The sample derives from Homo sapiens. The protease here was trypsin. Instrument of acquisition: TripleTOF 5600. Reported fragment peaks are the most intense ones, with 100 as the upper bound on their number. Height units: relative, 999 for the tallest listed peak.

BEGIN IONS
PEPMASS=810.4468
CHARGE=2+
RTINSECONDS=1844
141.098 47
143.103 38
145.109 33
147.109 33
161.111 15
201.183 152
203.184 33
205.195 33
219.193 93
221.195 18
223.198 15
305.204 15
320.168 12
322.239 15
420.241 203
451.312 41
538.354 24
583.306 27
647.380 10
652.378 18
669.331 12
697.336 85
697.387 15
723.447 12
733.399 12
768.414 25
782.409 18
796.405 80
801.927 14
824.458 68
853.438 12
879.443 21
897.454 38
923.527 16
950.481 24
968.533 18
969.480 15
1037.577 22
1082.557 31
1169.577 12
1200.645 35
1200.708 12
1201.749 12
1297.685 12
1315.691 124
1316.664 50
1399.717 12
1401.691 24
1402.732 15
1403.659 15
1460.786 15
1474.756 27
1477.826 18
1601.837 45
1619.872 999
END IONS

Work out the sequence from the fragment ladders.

The precursor sits at m/z 810.4468 with charge 2+, so the neutral mass is 1618.879 Da.

y series | from C-terminus | start H2O + H+ (19.018):
y1 451.312: +432.294 = K(+304.21)
y2 538.354: +87.042 = S
y3 652.378: +114.024 = N
y5 824.458: +172.080 = maybe A + T; order not shown
y6 923.527: +99.069 = V
y7 1037.577: +114.050 = N
y8 1200.645: +163.068 = Y
From the last y ion up to MH+: 419.24 = D with the terminal +304.21

b ions in order from the N-terminus, measured from a proton (1.007):
b1 420.241: +419.234 = D with the terminal +304.21
b2 583.306: +163.065 = Y
b3 697.336: +114.030 = N
b4 796.405: +99.069 = V
b5 897.454: +101.049 = T
b 1169.577: +272.123 = a gap, left open
What is left from the last b ion to MH+ less water: 432.30 = K(+304.21)

The complement of y 652.378 lies 71.06 from b 897.454: A

Assigned peptide [+304.2054]-DYNVTANSK[+304.2054], theoretical mass 1618.878 Da.

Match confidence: almost certain
Assigned peaks:
420.241 → b1
451.312 → y1
538.354 → y2
583.306 → b2
652.378 → y3
697.336 → b3
768.414 → a4
796.405 → b4
801.927 → prec-NH3++
824.458 → y5
879.443 → b5-H2O
897.454 → b5
923.527 → y6
950.481 → b6-H2O
1037.577 → y7
1082.557 → b7
1169.577 → b8
1200.645 → y8
1619.872 → prec